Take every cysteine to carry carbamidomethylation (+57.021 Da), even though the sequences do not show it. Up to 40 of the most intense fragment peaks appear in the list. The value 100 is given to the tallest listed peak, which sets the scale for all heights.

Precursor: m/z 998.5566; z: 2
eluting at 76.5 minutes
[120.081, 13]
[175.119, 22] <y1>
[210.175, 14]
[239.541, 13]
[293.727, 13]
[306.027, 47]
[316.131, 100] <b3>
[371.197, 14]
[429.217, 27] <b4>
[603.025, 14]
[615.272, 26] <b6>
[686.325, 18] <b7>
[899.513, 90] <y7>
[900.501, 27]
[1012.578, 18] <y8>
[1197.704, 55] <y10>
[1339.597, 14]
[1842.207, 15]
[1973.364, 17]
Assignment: [Acetyl]-AMAIADALGKIPQTVLWR (confidence 0.40)
Neutral mass: 1995.099 Da

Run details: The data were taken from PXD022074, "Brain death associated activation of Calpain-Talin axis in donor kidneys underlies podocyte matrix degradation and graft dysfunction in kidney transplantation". The sample was prepared from Homo sapiens. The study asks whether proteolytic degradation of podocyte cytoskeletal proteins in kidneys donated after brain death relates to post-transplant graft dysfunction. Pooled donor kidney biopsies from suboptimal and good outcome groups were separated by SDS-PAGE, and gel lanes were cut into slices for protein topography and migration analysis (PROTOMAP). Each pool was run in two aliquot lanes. Conditions of this sample: run type: fraction series; material: kidney cortex biopsy, pooled; fraction: gel slice 12. Protein cleavage by trypsin. The data come from Q Exactive HF.